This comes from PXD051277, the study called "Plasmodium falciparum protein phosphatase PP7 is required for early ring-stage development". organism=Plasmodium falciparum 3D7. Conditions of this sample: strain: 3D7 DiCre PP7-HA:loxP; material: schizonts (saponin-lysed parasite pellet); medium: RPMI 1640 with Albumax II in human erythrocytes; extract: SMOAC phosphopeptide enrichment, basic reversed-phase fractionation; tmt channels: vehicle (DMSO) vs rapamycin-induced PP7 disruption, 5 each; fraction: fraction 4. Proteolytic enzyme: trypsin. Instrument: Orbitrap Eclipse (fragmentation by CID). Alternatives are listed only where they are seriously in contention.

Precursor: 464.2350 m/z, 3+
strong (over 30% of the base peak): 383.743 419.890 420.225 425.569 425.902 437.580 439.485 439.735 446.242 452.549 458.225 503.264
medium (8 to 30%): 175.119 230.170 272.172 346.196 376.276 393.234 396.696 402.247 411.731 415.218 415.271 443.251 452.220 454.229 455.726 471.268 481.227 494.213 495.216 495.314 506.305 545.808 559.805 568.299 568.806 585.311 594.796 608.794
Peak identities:
- y1 +R, 175.119
- y3 +NI, 402.247
- b5++, 411.731
- b8++ +S(+79.97)NI, 608.794
- y4-H3PO4, 471.268
- y5-H3PO4, 585.311
- y8-H3PO4++, 454.229
- y8-H2O++, 494.213
- b2-NH3, 506.305
- b4-NH3++, 346.196
- b6-H3PO4++, 446.242
- b7-H3PO4++, 503.264
- b8-H3PO4++, 559.805
- precursor-H2O+++, 458.225
- tag ion, 230.170
Best candidate: (+229.16)-RHANNS(+79.97)NIR
Confidence in the match: 0.99
Modified residues: a TMT 6/10/11-plex tag on the N-terminus and phosphorylation on S6
Theoretical neutral mass: 1389.6830 Da
Precursor error: +0.2 ppm
Share of listed intensity explained: 24%
Bond coverage: 3 of 8
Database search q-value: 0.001
Protein's organism: Plasmodium falciparum
Order not shown by the fragments: R1-N5, N7-I8